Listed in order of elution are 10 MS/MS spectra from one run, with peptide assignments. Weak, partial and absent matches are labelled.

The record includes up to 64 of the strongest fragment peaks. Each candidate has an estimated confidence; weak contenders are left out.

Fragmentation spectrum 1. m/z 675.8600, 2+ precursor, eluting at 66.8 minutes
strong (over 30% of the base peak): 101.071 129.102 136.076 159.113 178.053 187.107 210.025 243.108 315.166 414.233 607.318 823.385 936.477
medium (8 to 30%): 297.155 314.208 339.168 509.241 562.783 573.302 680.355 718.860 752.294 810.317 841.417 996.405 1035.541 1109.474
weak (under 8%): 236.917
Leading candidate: none found

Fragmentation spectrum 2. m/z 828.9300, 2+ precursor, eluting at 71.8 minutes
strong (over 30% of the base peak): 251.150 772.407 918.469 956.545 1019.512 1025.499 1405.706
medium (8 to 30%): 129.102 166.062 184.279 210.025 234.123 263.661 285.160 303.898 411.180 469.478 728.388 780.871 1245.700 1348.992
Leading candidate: not identified

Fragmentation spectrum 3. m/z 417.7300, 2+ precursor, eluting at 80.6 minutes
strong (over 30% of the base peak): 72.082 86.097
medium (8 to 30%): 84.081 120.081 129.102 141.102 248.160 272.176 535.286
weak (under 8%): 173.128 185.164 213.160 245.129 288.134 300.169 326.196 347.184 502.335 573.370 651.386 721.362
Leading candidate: unknown

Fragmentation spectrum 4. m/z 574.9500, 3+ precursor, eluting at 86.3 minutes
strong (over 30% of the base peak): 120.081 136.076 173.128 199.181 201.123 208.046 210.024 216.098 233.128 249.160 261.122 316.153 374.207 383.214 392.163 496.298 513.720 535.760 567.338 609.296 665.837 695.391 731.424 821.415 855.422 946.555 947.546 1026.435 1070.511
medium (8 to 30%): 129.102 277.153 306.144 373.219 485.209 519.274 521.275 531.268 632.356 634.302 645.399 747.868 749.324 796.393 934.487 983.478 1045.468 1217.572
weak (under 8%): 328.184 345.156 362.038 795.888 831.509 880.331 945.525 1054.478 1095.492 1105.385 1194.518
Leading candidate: unidentified

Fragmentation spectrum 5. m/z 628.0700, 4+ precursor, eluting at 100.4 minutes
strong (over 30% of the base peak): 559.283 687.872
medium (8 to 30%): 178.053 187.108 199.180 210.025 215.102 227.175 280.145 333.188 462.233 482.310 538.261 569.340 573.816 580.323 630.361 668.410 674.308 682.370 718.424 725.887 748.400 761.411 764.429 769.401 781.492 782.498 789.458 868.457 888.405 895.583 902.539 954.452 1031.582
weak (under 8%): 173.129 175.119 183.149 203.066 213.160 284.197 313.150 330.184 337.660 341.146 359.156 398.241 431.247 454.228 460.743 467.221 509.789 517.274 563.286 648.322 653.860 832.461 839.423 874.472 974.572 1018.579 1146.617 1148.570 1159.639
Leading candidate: unidentified
A peptide near this m/z would explain some peaks: LIVTHEAPISSGFGAEIASTVQKR [z=4] - y1 175.119, b2 227.175, y6 718.424, b7 764.429, y7 789.458, y8 902.539, b9 974.572, y9 1031.582, y11 1159.639

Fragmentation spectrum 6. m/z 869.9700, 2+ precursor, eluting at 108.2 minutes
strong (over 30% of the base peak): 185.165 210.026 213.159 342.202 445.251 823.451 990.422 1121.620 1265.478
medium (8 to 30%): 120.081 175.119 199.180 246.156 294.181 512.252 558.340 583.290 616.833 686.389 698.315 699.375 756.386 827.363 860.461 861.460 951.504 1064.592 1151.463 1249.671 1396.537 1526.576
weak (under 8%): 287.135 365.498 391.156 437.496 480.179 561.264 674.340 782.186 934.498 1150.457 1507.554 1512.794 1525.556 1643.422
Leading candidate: unassigned

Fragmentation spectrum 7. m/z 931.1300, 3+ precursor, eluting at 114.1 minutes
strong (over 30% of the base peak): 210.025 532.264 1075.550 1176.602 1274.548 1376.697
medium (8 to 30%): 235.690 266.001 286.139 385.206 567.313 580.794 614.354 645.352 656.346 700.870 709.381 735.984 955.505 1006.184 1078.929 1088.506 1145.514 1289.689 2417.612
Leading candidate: not identified

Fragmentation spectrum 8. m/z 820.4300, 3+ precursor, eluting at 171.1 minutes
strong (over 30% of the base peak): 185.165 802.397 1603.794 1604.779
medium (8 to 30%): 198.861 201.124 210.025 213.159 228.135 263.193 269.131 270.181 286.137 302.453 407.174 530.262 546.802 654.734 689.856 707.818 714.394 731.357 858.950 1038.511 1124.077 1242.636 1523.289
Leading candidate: VIGIDMLIPEHYDYPEISLLK at M+1
Probability correct: 85%
Theoretical neutral mass: 2457.2865 Da
Peak annotations:
| m/z | ion |
|---|---|
| 185.165 | a2 |
| 201.124 | internal-IS |
| 213.159 | b2 |
| 270.181 | b3 |
| 286.137 | internal-GID |
| 802.397 | y13^2 |
| 858.950 | y14^2 |
| 1038.511 | y17^2 |
| 1603.794 | y13 |

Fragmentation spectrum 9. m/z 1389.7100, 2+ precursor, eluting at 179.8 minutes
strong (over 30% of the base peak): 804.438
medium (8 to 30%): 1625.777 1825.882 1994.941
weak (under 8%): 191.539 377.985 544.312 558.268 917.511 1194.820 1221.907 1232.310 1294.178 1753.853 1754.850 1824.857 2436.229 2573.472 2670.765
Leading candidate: IGIGAQMLGLAQGC[+57.0215]FDQTIPYLQQR
Probability correct: 90%
Theoretical neutral mass: 2777.3993 Da; Precursor mass error: +2.2 ppm
Peak annotations:
| m/z | ion |
|---|---|
| 544.312 | y4 |
| 804.438 | y6 |
| 917.511 | y7 |
| 1625.777 | y13 |
| 1753.853 | y14 |
| 1754.850 | y14 isotope |
| 1824.857 | y15 |
| 1994.941 | y17 |

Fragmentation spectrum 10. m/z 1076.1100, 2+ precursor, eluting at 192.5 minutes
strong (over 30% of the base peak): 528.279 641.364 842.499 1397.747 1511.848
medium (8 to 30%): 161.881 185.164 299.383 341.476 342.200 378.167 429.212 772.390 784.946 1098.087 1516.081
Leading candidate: LVEWLINDVNLPSIVEAVK
Probability correct: 90%
Theoretical neutral mass: 2150.1987 Da; Precursor mass error: +3.1 ppm; Protein's organism: Caenorhabditis elegans
Peak annotations:
| m/z | ion |
|---|---|
| 185.164 | a2 |
| 342.200 | b3 |
| 429.212 | internal-EWL |
| 528.279 | b4 |
| 641.364 | b5 |
| 842.499 | y8 |
| 1397.747 | y13 |

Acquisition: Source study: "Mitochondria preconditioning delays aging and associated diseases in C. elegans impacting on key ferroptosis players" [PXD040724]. The sample derives from Caenorhabditis elegans. The study asks whether mild iron depletion, through frataxin silencing or the iron chelator bipyridine, protects C. elegans against hypoxia-, age- and proteotoxicity-induced neuromuscular decline, possibly by counteracting ferroptosis. Proteomics of worm lysates was used to examine the mechanism. About 4000 worms per sample lysed with a TissueLyser II, in-solution tryptic digestion, micro-SPE clean-up, LC-MS/MS on a Q Exactive. The sample: material: whole worms; extract: tryptic digest of worm lysate. The proteins had been digested by trypsin. The instrument was Q Exactive.